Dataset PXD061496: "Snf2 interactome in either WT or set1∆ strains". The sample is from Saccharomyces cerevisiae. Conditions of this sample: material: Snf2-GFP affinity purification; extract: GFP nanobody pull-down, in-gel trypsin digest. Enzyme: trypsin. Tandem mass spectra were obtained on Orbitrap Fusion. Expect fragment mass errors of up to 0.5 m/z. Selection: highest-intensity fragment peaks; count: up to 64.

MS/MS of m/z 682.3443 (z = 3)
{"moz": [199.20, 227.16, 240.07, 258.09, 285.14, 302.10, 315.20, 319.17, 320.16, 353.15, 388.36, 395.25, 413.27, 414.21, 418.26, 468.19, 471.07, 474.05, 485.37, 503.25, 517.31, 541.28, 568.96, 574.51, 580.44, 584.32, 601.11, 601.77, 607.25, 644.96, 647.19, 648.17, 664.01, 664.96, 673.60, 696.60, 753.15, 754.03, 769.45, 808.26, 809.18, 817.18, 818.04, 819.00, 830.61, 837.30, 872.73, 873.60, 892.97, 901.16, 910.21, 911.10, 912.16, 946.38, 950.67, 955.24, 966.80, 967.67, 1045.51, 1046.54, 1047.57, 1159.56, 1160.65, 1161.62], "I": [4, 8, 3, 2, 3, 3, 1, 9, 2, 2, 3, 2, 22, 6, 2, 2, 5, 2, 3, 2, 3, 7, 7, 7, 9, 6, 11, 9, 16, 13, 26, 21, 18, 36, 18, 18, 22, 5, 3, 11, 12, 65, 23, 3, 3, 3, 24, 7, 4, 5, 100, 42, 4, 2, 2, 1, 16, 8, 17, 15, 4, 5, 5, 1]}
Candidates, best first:
1) ILE[Carbamidomethyl]QIDENWSKEDLQK, probability 0.90
Modifications: carbamidomethylation on E3
Formula: C89H141N23O32
Calculated mass: 2044.0113 Da
Error: -0.1 ppm
Explained intensity: 44%
Bonds covered: 10 of 15
Source protein: SWI/SNF complex subunit SWI3 (SWI3, P32591)
Organism: Saccharomyces cerevisiae
Identified fragments:
388.36 y3+
503.25 y4+
517.31 y8++
574.51 y9++
696.60 y11++
753.15 y12++
817.18 y13++
910.21 y14++
607.25 y14+++
966.80 y15++
644.96 y15+++
227.16 b2+
413.27 b3+
541.28 b4+
769.45 b6+
485.37 y4-H2O+
199.20 a2+
414.21 b3+ 13C